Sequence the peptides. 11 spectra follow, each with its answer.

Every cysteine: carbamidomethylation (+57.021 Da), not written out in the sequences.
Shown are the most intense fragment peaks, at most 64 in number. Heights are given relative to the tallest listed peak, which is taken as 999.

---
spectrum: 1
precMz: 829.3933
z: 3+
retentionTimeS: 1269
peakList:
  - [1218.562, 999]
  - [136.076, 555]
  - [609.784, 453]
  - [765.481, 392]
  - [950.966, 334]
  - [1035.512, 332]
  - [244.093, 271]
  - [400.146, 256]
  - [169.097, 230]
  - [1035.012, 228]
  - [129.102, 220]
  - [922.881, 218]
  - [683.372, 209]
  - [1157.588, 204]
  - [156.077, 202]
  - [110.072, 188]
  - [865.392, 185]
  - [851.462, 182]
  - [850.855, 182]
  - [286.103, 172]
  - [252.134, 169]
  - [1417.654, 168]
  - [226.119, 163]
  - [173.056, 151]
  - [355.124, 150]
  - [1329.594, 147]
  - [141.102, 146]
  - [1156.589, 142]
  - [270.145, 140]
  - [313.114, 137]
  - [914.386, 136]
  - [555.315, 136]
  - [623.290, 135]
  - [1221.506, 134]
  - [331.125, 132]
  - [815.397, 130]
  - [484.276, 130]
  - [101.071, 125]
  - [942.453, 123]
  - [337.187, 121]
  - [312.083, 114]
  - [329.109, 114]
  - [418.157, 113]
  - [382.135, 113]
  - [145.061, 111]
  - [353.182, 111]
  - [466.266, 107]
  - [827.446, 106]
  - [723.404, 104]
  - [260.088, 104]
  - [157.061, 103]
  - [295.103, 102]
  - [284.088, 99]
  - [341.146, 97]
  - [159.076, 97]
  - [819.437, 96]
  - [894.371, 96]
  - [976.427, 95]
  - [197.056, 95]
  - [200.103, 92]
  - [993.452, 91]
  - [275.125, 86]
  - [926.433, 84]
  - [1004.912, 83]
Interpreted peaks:
y(1) +H 156.077
y(5) 623.290
y(7) +NQ 865.392
y(8) +Q 993.452
y(10) +PQ 1218.562
y(10)++ 609.784
y(12) +AQ 1417.654
y(17)++ 950.966
y(19)++ +PA 1035.012
b(2) +GD 173.056
b(3) +A 244.093
b(4) +S 331.125
b(5) +S 418.157
y(2)-H2O 275.125
y(8)-NH3 976.427
y(11)-NH3 1329.594
y(17)-NH3++ 942.453
b(4)-H2O 313.114
b(5)-H2O 400.146
a(2) 145.061
int PA-CO 141.102
int AS 159.076
int PA 169.097
int AQ 200.103
int QP 226.119
int PAT-H2O 252.134
int PAT 270.145
int PAPA 337.187
int SPAP 353.182
int PATTL 484.276
int PATTLA 555.315
imm Q 101.071
imm H 110.072
y(19)++ iso1 1035.512
Putative peptide: GDASSPAPATTLAQPQQNQTQTHH
Conf.: 0.90
Matched intensity: 59%
Organism: Homo sapiens

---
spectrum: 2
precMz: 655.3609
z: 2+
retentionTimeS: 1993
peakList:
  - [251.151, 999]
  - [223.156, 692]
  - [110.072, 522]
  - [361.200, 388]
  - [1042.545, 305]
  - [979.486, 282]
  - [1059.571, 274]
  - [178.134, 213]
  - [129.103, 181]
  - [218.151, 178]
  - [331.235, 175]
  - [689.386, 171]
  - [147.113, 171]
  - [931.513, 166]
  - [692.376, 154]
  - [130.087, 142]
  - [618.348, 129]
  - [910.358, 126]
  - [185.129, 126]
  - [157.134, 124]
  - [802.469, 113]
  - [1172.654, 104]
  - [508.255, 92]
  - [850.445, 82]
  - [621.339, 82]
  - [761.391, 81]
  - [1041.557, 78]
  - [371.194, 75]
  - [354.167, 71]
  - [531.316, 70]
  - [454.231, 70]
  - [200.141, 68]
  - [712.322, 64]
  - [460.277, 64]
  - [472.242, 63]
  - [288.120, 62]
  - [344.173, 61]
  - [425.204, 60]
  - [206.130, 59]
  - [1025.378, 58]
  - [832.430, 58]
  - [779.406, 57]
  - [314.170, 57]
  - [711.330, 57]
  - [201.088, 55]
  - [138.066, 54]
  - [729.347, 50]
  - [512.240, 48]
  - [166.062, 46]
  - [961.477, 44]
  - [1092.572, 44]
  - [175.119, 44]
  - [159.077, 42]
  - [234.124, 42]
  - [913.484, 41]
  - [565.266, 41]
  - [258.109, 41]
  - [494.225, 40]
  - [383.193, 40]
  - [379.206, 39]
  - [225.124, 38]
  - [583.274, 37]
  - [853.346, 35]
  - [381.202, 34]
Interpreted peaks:
y(1) +K 147.113
y(2) +A 218.151
y(3) +L 331.235
y(4) +E 460.277
y(5) +A 531.316
y(6) +S 618.348
y(7) +A 689.386
y(8) +L 802.469
y(9) +E 931.513
y(10) +Q 1059.571
y(11) +L 1172.654
b(2) +HL 251.151
b(3) +Q 379.206
b(4) +E 508.255
b(5) +L 621.339
b(6) +A 692.376
b(7) +S 779.406
b(8) +A 850.445
b(9) +E 979.486
b(10) +L 1092.572
y(1)-H2O 129.103
y(1)-NH3 130.087
y(2)-H2O 200.141
y(10)-H2O 1041.557
y(10)-NH3 1042.545
b(3)-H2O 361.200
b(7)-H2O 761.391
b(7)-H2O++ 381.202
b(8)-H2O 832.430
b(9)-H2O 961.477
a(2) 223.156
int LA-CO 157.134
int AS 159.077
int LA 185.129
int AE 201.088
int QE 258.109
int SAE 288.120
int ELA 314.170
int LQE 371.194
imm H 110.072
Putative peptide: HLQELASAELAK
Conf.: 0.99
Matched intensity: 82%
Organism: Homo sapiens

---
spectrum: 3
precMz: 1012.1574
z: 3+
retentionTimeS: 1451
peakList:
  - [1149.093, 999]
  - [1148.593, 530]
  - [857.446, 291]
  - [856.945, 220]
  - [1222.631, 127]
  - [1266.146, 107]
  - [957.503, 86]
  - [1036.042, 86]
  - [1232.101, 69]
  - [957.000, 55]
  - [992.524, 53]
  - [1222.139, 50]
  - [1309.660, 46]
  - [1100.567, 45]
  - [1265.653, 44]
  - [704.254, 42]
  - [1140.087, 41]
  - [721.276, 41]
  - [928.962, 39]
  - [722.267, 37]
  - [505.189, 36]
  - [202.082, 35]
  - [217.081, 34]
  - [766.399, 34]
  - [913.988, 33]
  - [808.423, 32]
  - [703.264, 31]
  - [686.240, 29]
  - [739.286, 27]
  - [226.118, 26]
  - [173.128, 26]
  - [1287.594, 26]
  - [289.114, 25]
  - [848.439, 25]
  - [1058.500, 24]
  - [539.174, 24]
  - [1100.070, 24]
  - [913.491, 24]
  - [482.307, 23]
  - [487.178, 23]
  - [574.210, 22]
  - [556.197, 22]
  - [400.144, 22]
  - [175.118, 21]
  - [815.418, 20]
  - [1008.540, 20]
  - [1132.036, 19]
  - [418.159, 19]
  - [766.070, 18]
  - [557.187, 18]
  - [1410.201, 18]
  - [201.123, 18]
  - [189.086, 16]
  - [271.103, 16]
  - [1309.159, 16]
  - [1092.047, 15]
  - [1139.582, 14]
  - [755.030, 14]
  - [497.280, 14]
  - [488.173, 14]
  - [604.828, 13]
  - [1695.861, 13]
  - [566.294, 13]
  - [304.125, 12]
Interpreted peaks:
y(1) +R 175.118
y(4) +PPI 482.307
y(9)++ 497.280
y(11)++ +SQ 604.828
y(14)++ +PYF 808.423
y(15)++ +P 856.945
y(16)++ +L 913.491
y(17)++ +S 957.000
y(18)++ +A 992.524
y(19)++ +S 1036.042
y(20)++ +Q 1100.070
y(21)++ +P 1148.593
y(22)++ +F 1222.139
y(23)++ +S 1265.653
y(24)++ +S 1309.159
b(2) +SE 217.081
b(4) +SN 418.159
b(5) +S 505.189
b(7) +SF 739.286
y(15)-NH3 1695.861
y(15)-NH3++ 848.439
y(21)-H2O++ 1139.582
y(21)-NH3++ 1140.087
b(4)-H2O 400.144
b(5)-H2O 487.178
b(6)-H2O 574.210
b(7)-H2O 721.276
b(7)-NH3 722.267
a(2) 189.086
int SNS-H2O 271.103
int SNS 289.114
y(15)++ iso1 857.446
y(16)++ iso1 913.988
y(17)++ iso1 957.503
y(20)++ iso1 1100.567
y(21)++ iso1 1149.093
y(22)++ iso1 1222.631
y(23)++ iso1 1266.146
y(24)++ iso1 1309.660
Putative peptide: SESNSSFPQSASLPPYFSQGPSNRPPIR
Conf.: 0.99
Matched intensity: 84%
Organism: Homo sapiens

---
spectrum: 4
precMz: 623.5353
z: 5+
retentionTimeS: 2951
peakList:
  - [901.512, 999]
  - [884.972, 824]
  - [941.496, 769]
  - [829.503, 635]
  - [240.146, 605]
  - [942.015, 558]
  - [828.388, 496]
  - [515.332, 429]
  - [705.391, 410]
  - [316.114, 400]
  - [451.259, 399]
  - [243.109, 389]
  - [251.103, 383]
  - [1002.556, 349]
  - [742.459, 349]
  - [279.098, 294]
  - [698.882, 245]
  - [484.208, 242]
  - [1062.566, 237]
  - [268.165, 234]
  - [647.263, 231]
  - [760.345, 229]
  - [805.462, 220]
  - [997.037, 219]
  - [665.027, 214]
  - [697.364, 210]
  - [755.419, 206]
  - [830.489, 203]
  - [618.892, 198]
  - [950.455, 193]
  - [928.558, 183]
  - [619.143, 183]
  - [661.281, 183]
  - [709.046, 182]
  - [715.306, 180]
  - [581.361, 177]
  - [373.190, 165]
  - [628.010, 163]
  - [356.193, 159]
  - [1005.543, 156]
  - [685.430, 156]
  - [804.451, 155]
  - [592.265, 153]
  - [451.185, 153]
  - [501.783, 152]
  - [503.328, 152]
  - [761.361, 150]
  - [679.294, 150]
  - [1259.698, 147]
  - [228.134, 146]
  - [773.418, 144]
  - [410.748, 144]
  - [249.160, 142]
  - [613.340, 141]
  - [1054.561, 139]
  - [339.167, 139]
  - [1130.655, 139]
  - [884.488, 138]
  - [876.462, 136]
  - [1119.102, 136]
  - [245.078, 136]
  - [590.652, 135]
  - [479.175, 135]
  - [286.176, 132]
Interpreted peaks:
y(4) 503.328
y(6) +SD 705.391
y(7) +V 804.451
y(8) +P 901.512
y(8)++ 451.259
y(9) +T 1002.556
y(9)++ 501.783
y(10) +K 1130.655
y(11) +E 1259.698
y(12)++ +H 698.882
y(13)++ +L 755.419
y(15)++ +CV 884.972
y(16)+++ +L 628.010
y(17)++ +Q 1005.543
y(18)++ +N 1062.566
y(19)++ +L 1119.102
b(3) +AED 316.114
b(4) +Y 479.175
b(5) +L 592.265
b(6) +S 679.294
y(8)-NH3 884.488
y(15)-NH3++ 876.462
y(17)-NH3++ 997.037
b(6)-H2O 661.281
b(7)-H2O 760.345
a(4) 451.185
int LN 228.134
int NQ 243.109
int ED 245.078
int DY-CO 251.103
int SVV-H2O 268.165
int DY 279.098
int SVV 286.176
int LNQ 356.193
int LCV 373.190
Putative peptide: AEDYLSVVLNQLCVLHEKTPVSDRVTK
Conf.: 0.90
Matched intensity: 53%
Organism: Homo sapiens

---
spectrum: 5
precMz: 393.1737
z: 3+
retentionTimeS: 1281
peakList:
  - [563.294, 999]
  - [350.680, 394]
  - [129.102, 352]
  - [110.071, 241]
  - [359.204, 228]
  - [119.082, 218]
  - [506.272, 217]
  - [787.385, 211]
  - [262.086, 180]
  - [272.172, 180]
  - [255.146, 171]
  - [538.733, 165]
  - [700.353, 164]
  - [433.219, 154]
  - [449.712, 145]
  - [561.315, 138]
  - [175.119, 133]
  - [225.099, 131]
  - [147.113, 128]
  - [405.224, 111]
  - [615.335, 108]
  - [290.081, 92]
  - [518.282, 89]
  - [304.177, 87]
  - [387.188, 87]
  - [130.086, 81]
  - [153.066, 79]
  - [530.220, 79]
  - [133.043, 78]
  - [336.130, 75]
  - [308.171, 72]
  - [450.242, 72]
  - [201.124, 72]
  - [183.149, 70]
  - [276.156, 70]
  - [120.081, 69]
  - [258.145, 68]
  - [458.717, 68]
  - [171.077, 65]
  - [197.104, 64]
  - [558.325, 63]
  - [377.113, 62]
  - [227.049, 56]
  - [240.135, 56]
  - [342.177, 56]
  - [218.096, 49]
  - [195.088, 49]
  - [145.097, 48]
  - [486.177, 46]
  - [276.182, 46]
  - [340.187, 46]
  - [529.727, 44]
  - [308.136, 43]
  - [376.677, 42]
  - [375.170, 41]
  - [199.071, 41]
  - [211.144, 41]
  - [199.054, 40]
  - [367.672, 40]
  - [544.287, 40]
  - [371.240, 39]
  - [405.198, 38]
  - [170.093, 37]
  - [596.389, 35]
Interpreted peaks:
y(1) +R 175.119
y(2) +P 272.172
y(3) +S 359.204
y(4) +F 506.272
y(5) +G 563.294
y(6) +H 700.353
y(6)++ 350.680
y(7) +S 787.385
y(8)++ +E 458.717
y(9)++ +C 538.733
b(2) +TC 262.086
y(2)-NH3 255.146
y(3)-NH3 342.177
y(8)-H2O++ 449.712
y(9)-H2O++ 529.727
y(9)-NH3++ 530.220
int HG 195.088
int SH-CO 197.104
int SH 225.099
int CE 290.081
int CES 377.113
imm H 110.071
imm F 120.081
imm C(cam) 133.043
Putative peptide: TCESHGFSPR
Conf.: 0.99
Matched intensity: 58%

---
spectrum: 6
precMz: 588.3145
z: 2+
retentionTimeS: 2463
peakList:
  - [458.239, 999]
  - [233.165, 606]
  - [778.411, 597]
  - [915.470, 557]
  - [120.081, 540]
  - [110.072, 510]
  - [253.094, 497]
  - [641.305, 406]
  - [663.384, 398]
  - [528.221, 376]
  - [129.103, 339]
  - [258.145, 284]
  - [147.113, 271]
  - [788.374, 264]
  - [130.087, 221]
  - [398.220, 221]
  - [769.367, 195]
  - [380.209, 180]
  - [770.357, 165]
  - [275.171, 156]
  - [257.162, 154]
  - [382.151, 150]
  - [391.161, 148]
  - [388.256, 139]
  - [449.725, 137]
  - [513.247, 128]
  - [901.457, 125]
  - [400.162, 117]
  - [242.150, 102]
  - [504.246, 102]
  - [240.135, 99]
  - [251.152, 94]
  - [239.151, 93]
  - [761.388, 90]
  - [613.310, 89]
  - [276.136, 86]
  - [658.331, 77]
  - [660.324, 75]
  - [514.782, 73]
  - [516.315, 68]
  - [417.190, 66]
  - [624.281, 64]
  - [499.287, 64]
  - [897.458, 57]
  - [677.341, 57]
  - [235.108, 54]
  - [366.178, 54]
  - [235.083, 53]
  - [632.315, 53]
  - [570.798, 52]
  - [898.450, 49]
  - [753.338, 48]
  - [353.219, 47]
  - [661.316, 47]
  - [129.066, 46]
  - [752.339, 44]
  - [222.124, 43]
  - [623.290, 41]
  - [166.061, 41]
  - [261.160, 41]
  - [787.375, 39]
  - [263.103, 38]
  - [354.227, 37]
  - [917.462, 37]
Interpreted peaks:
y(1) +K 147.113
y(2) +Q 275.171
y(3) +L 388.256
y(4) +Q 516.315
y(5) +F 663.384
y(6) +D 778.411
y(7) +H 915.470
y(7)++ 458.239
y(8)++ +I 514.782
b(2) +FI 261.160
b(3) +H 398.220
b(4) +D 513.247
b(6) +FQ 788.374
b(7) +L 901.457
y(1)-H2O 129.103
y(1)-NH3 130.087
y(2)-H2O 257.162
y(2)-NH3 258.145
y(4)-NH3 499.287
y(6)-NH3 761.388
y(7)-H2O 897.458
y(7)-NH3 898.450
y(7)-NH3++ 449.725
b(3)-H2O 380.209
b(6)-H2O 770.357
a(2) 233.165
int DF-CO 235.108
int QL 242.150
int IH 251.152
int HD 253.094
int DF 263.103
int FQ 276.136
int IHD 366.178
int DFQ 391.161
int HDF 400.162
int DFQL 504.246
int HDFQ 528.221
imm H 110.072
imm F 120.081
Putative peptide: FIHDFQLQK
Conf.: 0.99
Matched intensity: 82%

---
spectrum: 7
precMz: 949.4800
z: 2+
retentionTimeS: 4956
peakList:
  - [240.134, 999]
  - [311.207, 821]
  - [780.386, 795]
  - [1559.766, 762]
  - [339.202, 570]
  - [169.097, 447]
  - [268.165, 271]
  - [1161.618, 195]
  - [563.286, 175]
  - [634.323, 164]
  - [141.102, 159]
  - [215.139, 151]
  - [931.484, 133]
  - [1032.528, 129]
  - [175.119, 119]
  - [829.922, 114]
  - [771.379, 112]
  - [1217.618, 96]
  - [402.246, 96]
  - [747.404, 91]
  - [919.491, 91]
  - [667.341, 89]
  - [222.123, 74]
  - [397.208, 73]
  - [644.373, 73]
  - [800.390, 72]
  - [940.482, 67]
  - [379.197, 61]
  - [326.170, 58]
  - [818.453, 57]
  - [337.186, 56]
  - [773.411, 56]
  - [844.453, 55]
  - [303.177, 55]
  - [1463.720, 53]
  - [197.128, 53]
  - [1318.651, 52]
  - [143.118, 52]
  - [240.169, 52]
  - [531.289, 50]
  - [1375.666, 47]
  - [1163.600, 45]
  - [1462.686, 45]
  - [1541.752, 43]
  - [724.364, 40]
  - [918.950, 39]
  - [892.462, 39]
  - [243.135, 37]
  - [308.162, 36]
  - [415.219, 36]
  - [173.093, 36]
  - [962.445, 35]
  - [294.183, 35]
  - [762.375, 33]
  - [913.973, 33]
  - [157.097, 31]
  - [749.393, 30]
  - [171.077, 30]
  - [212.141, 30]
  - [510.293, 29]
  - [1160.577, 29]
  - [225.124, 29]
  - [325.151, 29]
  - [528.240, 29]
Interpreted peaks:
y(1) +R 175.119
y(2) +Q 303.177
y(3) +V 402.246
y(4) +E 531.289
y(5) +L 644.373
y(6) +E 773.411
y(7) +A 844.453
y(8) +S 931.484
y(9) +T 1032.528
y(11) +GQ 1217.618
y(12) +T 1318.651
y(15) +PSG 1559.766
y(15)++ 780.386
y(16)++ +V 829.922
y(18)++ +PA 913.973
b(2) +AP 169.097
b(3) +A 240.134
b(4) +V 339.202
y(15)-H2O 1541.752
y(15)-H2O++ 771.379
b(3)-H2O 222.123
a(2) 141.102
a(3) 212.141
a(4) 311.207
prec-H2O++ 940.482
int VP 197.128
int EL-CO 215.139
int EL-H2O 225.124
int EL 243.135
int PAV 268.165
int PSGTGQ 528.240
Putative peptide: APAVPSGTGQTSAELEVQR
Conf.: 0.99
Matched intensity: 77%
Organism: Homo sapiens

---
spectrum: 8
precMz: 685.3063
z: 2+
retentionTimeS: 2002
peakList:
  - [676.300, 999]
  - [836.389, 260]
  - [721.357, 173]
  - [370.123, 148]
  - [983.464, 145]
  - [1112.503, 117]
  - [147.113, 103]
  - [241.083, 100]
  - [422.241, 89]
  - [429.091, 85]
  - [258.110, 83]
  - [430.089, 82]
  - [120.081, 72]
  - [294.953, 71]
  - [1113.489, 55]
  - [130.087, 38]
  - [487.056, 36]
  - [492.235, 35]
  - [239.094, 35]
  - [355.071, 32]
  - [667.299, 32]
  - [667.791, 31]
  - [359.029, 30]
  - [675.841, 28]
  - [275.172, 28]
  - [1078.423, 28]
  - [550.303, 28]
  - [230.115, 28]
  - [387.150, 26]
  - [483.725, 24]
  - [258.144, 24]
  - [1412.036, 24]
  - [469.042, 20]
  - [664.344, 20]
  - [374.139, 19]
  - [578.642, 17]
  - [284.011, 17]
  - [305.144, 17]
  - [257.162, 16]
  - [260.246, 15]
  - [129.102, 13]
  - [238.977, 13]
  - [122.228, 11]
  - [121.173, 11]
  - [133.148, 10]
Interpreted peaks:
y(1) +K 147.113
y(2) +Q 275.172
y(3) +F 422.241
y(4) +Q 550.303
y(5) +N 664.344
y(6) +G 721.357
y(7) +D 836.389
y(8) +F 983.464
y(8)++ 492.235
y(9) +E 1112.503
b(2) +QE 258.110
b(3) +E 387.150
y(1)-H2O 129.102
y(1)-NH3 130.087
y(2)-H2O 257.162
y(2)-NH3 258.144
y(8)-NH3++ 483.725
b(2)-NH3 241.083
b(3)-NH3 370.123
b(9)-NH3 1078.423
a(2) 230.115
prec-H2O++ 676.300
imm F 120.081
Putative peptide: QEEFDGNQFQK
Conf.: 0.99
Matched intensity: 79%

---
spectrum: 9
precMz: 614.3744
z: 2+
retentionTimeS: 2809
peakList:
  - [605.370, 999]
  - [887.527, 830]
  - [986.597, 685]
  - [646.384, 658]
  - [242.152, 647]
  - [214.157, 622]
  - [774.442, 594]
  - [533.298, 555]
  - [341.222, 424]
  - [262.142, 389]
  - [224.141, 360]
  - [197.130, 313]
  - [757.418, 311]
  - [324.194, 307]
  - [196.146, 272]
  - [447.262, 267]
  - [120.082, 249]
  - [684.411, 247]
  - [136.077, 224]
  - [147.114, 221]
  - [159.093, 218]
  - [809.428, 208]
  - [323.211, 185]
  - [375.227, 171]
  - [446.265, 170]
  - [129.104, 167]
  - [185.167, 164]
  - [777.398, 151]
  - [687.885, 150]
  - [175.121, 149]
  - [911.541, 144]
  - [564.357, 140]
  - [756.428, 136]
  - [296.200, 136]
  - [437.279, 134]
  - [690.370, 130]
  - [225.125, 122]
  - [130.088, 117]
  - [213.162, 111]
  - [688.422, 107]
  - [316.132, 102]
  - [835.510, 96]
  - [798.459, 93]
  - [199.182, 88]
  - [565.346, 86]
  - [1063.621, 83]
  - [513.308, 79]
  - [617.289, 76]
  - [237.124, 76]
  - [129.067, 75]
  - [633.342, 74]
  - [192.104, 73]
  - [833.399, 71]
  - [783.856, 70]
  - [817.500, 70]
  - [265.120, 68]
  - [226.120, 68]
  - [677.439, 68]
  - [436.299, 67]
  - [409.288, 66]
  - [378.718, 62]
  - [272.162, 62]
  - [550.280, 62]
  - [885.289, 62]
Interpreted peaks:
y(1) +K 147.114
y(2) +D 262.142
y(3) +I 375.227
y(4) +A 446.265
y(5) +S 533.298
y(6) +I 646.384
y(7) +Q 774.442
y(8) +L 887.527
y(9) +V 986.597
b(2) +QL 242.152
b(3) +V 341.222
y(1)-H2O 129.104
y(1)-NH3 130.088
y(7)-H2O 756.428
y(7)-NH3 757.418
y(7)-H2O++ 378.718
b(2)-H2O 224.141
b(2)-NH3 225.125
b(3)-H2O 323.211
b(3)-NH3 324.194
b(4)-H2O 436.299
b(4)-NH3 437.279
b(5)-H2O 564.357
b(6)-H2O 677.439
b(8)-H2O 835.510
b(10)-H2O 1063.621
a(2) 214.157
prec-H2O++ 605.370
int LV-CO 185.167
int LV 213.162
int ISA 272.162
Putative peptide: QLVLQISAIDK
Conf.: 0.99
Matched intensity: 69%
Organism: Homo sapiens

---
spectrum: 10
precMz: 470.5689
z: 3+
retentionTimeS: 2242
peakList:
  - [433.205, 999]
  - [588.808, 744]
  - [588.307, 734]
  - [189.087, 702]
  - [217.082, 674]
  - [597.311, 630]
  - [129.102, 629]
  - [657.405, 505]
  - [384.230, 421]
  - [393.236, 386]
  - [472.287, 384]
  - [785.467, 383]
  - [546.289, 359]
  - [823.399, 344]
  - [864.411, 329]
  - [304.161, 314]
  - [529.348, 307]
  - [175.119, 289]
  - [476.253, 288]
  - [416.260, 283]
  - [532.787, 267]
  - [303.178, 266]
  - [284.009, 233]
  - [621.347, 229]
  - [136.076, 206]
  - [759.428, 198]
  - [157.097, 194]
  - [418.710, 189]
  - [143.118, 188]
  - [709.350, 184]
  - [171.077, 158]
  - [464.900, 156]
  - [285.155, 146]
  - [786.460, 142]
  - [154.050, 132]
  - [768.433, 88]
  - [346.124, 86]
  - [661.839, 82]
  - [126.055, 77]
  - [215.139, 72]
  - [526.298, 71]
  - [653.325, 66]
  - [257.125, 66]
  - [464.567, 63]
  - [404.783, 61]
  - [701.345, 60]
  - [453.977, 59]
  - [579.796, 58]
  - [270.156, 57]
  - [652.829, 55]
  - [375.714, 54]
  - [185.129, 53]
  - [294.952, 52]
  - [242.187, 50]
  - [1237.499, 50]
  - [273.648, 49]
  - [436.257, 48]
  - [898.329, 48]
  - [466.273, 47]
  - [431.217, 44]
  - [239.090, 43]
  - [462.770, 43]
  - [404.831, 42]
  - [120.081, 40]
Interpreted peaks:
y(1) +R 175.119
y(2) +E 304.161
y(3) +E 433.205
y(4) +I 546.289
y(4)++ 273.648
y(5) +Y 709.350
y(6) +N 823.399
y(7)++ +K 476.253
y(8)++ +I 532.787
y(9)++ +E 597.311
y(10)++ +E 661.839
b(2) +SE 217.082
b(3) +E 346.124
b(6) +IKN 701.345
b(7) +Y 864.411
y(9)-H2O++ 588.307
y(10)-H2O++ 652.829
y(10)-NH3++ 653.325
a(2) 189.087
prec-H2O+++ 464.567
int IK 242.187
imm Y 136.076
y(9)-H2O++ iso1 588.808
Putative peptide: SEEIKNYIEER
Conf.: 0.99
Matched intensity: 53%
Organism: Homo sapiens

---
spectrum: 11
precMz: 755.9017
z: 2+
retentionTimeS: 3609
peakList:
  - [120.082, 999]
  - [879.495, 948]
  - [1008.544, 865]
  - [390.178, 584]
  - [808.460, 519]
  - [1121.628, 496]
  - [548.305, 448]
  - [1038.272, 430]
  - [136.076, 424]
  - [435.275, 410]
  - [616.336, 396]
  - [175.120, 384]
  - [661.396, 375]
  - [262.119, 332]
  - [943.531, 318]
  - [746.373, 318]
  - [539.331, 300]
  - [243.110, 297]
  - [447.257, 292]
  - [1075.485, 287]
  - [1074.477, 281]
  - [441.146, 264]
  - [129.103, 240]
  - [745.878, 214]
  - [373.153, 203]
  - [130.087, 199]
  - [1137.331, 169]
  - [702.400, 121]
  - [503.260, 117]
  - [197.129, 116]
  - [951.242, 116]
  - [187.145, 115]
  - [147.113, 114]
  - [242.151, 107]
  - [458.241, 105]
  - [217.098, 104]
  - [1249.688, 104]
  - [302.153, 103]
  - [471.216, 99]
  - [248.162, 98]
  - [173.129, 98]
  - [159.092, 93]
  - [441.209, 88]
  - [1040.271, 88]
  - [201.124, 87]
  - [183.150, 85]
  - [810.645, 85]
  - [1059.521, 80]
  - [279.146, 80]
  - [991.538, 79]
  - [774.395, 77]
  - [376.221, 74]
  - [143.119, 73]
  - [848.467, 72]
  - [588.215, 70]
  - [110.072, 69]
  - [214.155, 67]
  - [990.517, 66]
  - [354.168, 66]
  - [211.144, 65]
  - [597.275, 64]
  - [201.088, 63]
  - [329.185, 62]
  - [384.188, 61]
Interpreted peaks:
y(1) +K 147.113
y(2) +T 248.162
y(3) +Q 376.221
y(4) +A 447.257
y(5) +T 548.305
y(6) +L 661.396
y(7) +F 808.460
y(8) +A 879.495
y(9) +E 1008.544
y(10) +L 1121.628
y(11) +Q 1249.688
b(2) +FN 262.119
b(3) +Q 390.178
b(4) +L 503.260
y(1)-H2O 129.103
y(1)-NH3 130.087
y(9)-H2O 990.517
y(11)-H2O++ 616.336
b(3)-NH3 373.153
int EA 201.088
int QL-CO 214.155
int QL 242.151
int NQ 243.110
imm F 120.082
Putative peptide: FNQLEAFLTAQTK
Conf.: 0.99
Matched intensity: 56%
Organism: Homo sapiens

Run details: Organism: Homo sapiens. Fragmentation = HCD.